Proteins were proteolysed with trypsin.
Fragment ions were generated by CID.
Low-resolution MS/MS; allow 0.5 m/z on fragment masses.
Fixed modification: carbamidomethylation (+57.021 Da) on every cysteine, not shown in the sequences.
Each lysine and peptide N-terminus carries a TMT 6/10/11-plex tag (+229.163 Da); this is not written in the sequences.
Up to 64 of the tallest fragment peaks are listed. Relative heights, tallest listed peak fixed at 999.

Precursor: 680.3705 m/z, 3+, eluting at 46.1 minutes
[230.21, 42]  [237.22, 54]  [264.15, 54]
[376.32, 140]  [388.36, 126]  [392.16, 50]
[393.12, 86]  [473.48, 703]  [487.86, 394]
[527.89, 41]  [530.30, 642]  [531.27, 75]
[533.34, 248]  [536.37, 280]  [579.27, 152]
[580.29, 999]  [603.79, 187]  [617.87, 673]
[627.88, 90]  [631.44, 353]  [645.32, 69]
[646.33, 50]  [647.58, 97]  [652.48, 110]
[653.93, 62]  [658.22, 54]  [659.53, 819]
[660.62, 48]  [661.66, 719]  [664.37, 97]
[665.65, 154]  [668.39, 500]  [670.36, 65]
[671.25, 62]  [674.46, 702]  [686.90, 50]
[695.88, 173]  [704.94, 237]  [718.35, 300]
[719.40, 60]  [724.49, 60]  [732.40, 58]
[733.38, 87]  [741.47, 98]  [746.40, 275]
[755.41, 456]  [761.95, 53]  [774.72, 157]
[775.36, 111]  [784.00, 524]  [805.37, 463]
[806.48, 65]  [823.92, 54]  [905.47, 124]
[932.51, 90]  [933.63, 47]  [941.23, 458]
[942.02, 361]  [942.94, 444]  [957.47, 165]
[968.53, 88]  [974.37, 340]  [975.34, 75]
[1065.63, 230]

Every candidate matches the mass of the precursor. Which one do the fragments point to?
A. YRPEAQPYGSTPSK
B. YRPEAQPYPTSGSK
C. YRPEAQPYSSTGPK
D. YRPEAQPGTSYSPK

Which one? C, YRPEAQPYSSTGPK.

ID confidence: 0.99
Ion assignments: 661.66 = b9++ | 473.48 = y2 | 674.46 = precursor-H2O+++ | 617.87 = b8++ | 530.30 = y3 | 784.00 = b12++ | 805.37 = y6 | 755.41 = b11++ | 487.86 = b6++ | 631.44 = y4 | 974.37 = b6 | 718.35 = y5 | 536.37 = b7++ | 533.34 = y8++ | 704.94 = b10++ | 1065.63 = y8 | 695.88 = b10-H2O++ | 957.47 = b6-NH3 | 376.32 = y1 | 388.36 = b4++ | 775.36 = b4 | 652.48 = b9-H2O++ | 968.53 = y7 | 393.12 = b1 | 975.34 = b6 isotope | 806.48 = y6 isotope | 719.40 = y5 isotope | 237.22 = y2++